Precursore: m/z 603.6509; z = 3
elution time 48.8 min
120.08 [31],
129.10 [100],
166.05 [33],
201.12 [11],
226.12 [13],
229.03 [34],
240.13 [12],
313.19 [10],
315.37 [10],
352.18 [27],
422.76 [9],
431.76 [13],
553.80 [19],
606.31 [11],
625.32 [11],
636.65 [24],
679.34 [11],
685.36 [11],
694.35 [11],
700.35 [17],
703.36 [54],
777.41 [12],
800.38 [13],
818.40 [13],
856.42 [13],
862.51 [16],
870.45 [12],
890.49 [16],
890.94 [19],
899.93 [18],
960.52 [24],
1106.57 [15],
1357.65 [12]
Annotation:
- 313.19: internal PSK
- 352.18: y7++
- 553.80: b9++
- 606.31: y6+
- 685.36: y7-H2O+
- 703.36: y7+
- 777.41: b6+
- 800.38: y8-H2O+
- 818.40: y8+
- 862.51: a7+
- 890.49: b7+
- 1106.57: b9+
Matches:
1. KIRYESLTDPSKLDSG (strong, 90%)
Mods: none; Calculated mass: 1807.9316 Da; Precursor mass error: -0.4 ppm; Intensity explained: 33%; Bonds covered: 5 of 15; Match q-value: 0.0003

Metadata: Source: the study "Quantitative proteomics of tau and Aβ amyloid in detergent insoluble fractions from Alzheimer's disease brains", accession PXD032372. Sampled organism(s): Homo sapiens. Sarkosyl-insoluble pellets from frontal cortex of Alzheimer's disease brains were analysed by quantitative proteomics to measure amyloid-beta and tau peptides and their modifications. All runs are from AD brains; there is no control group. The proteins had been digested by Lys-N. Spectra from Orbitrap Eclipse, fragmentation method HCD.